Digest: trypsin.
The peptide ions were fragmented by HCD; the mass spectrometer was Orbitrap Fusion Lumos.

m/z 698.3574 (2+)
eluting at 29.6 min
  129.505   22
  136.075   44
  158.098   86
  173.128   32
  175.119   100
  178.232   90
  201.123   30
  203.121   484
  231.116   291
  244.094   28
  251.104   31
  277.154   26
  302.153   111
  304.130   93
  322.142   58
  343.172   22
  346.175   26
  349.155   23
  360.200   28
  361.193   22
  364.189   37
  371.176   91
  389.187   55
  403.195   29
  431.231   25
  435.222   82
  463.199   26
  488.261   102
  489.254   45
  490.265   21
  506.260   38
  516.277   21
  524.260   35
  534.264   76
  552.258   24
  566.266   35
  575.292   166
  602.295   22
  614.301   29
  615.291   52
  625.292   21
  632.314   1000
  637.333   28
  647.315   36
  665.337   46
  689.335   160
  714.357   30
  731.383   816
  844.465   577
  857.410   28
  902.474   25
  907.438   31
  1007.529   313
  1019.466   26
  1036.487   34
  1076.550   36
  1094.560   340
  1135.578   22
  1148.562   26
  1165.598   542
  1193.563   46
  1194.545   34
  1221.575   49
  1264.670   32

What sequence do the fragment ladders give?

The uncharged mass of the precursor at m/z 698.3574 (2+) is 1394.700 Da.

Here is the y series, read from the C-terminus and starting from water plus a proton (19.018):
y1 175.119: +156.101 = R
y 360.200: +185.081 = a gap that could be A + N, or G + Q
y 488.261: +128.061 = a gap that could be Q, or A + G
y 575.292: +87.031 = S
y 632.314: +57.022 = G
y 731.383: +99.069 = V
y 844.465: +113.082 = L/I
y 1007.529: +163.064 = Y
y 1094.560: +87.031 = S
y 1165.598: +71.038 = A
y 1264.670: +99.072 = V
What remains between the final y ion and the whole peptide (MH+)? 131.04 = M

b ions, from the N-terminus, starting at a proton (1.007):
b2 231.116: +230.109 = a gap that could be E + T, or M + V
b3 302.153: +71.037 = A
b4 389.187: +87.034 = S
b6 665.337: +276.150 = a gap that could be L/I + Y

That gives MVASYLVGS<128.061><185.081>R; these steps do not settle the rest. L is written for L/I.

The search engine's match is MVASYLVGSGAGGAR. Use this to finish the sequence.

128.061: GA, 128.059 by calculation
185.081: GGA, 185.080 by calculation
The peptide's calculated mass is 1394.698 Da.

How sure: 0.99
Peaks accounted for:
| m/z | ion |
|---|---|
| 175.119 | y_1 |
| 360.200 | y_4 |
| 488.261 | y_6 |
| 575.292 | y_7 |
| 632.314 | y_8 |
| 731.383 | y_9 |
| 844.465 | y_10 |
| 1007.529 | y_11 |
| 1094.560 | y_12 |
| 1165.598 | y_13 |
| 1264.670 | y_14 |
| 231.116 | b_2 |
| 302.153 | b_3 |
| 389.187 | b_4 |
| 665.337 | b_6 |
| 343.172 | y_4-NH3 |
| 614.301 | y_8-H2O |
| 615.291 | y_8-NH3 |
| 714.357 | y_9-NH3 |
| 1076.550 | y_12-H2O |
| 1148.562 | y_13-NH3 |
| 371.176 | b_4-H2O |
| 203.121 | a_2 |
| 361.193 | a_4 |
| 251.104 | internal-SY |
| 277.154 | internal-YL |
| 304.130 | internal-ASY-H2O |
| 322.142 | internal-ASY |
| 346.175 | internal-SYL-H2O |
| 364.189 | internal-SYL |
| 435.222 | internal-ASYL |
| 136.075 | immonium Y |